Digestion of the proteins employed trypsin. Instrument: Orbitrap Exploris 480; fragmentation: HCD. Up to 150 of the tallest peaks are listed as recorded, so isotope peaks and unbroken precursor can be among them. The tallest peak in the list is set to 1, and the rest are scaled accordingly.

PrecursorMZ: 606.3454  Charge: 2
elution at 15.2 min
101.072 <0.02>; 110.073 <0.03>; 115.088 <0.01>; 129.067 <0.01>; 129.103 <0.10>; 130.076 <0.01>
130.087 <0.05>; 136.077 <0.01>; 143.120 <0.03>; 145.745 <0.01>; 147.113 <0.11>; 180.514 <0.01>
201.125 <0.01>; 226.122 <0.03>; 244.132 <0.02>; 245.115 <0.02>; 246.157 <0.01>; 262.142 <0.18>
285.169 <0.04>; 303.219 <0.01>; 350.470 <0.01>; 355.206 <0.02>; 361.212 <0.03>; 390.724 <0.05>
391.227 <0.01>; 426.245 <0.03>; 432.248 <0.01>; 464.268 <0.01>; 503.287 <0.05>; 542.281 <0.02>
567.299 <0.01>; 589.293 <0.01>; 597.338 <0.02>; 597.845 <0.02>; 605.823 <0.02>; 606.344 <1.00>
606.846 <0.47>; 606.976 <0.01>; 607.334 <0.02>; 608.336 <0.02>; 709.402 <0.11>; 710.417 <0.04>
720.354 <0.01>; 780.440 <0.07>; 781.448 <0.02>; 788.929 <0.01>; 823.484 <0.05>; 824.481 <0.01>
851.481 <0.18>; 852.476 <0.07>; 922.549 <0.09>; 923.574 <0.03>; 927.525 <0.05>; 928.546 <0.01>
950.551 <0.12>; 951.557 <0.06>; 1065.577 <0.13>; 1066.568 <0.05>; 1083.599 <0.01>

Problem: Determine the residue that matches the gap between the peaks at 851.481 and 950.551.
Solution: Observed difference: 99.070. Matching residue: valine (V). Residue mass: 99.068.

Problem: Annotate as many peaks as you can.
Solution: y1 +K (147.113), y2 +D (262.142), y3 +V (361.212), y4 +A (432.248), y5 +A (503.287), y9 (927.525), y9++ (464.268), b2 +AG (129.067), b3 +R (285.169), b7 (709.402), b7++ (355.206), b8 +A (780.440), b8++ (390.724), b9 +A (851.481), b9++ (426.245), b10 +V (950.551), b11 +D (1065.577), y1-H2O (129.103), y1-NH3 (130.087), y2-H2O (244.132), y2-NH3 (245.115), a2 (101.072), a9 (823.484), a10 (922.549), parent-H2O++ (597.338), parent++ (606.344), b8++ 13C (391.227), parent-H2O++ 13C (597.845), parent++ 13C (606.846), b8 13C (781.448), a9 13C (824.481), b10 13C (951.557)

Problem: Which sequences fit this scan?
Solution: AGRPVLDAAVDK, probability 0.99

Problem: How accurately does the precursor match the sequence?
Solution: By calculation the m/z is 606.3408, which means an error of +7.6 ppm.

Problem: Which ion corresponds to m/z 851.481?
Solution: m/z 851.481 is labelled b9, which refers to the first 9 residues (AGRPVLDAA), charge 1+.

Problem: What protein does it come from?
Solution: isocitrate dehydrogenase (NADP(+)) (C3Y92_12950, A0A4P6HM41, Solidesulfovibrio carbinolicus), residues 20 to 31.

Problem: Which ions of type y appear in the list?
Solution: y1, y2, y3, y4, y5 and y9.